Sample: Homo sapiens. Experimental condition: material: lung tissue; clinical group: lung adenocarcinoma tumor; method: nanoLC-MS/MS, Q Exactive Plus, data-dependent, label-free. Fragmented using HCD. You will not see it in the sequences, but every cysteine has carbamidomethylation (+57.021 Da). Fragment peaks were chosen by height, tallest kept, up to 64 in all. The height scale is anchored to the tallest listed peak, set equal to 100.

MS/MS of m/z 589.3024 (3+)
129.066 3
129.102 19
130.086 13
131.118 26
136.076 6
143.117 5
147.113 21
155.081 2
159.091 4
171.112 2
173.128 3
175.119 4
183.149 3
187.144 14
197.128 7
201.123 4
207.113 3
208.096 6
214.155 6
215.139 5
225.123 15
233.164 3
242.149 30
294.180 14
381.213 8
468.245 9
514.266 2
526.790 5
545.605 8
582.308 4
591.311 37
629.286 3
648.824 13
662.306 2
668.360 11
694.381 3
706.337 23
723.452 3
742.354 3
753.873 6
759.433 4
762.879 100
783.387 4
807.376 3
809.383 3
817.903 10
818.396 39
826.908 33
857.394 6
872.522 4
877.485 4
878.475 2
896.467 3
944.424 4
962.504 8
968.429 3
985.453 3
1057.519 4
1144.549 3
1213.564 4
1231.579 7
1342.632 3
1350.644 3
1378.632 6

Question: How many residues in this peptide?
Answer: 15 residues.

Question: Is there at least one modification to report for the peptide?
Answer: None.

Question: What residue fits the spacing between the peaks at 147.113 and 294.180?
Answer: Peak-to-peak difference 147.067; matches phenylalanine (F), residue mass 147.068.

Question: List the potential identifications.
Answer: IQLDDERIDSLSSFK (confident, 99%)

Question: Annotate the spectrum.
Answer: 762.88 = y13^2; 818.40 = y14-NH3^2; 591.31 = y10^2; 826.91 = y14^2; 242.15 = b2; 706.34 = y12^2; 147.11 = y1; 129.10 = y1-H2O; 225.12 = b2-NH3; 294.18 = y2; 648.82 = y11^2; 130.09 = y1-NH3; 668.36 = y6; 817.90 = y14-H2O^2; 468.25 = y4; 381.21 = y3; 214.16 = a2; 753.87 = y13-H2O^2; 526.79 = y9^2; 201.12 = internal SL; 783.39 = y7; 582.31 = y10-H2O^2; 896.47 = y8; 173.13 = internal SL-CO

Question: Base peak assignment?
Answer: m/z 762.879 represents y13^2, namely the last 13 residues (LDDERIDSLSSFK), charge 2+.

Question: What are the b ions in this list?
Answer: b2.

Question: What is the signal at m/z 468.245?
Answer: m/z 468.245 corresponds to y4, i.e. the last 4 residues (SSFK), charge 1+.

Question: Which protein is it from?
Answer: Collagen alpha-2(VI) chain (COL6A2, P12110), residues 674 to 688.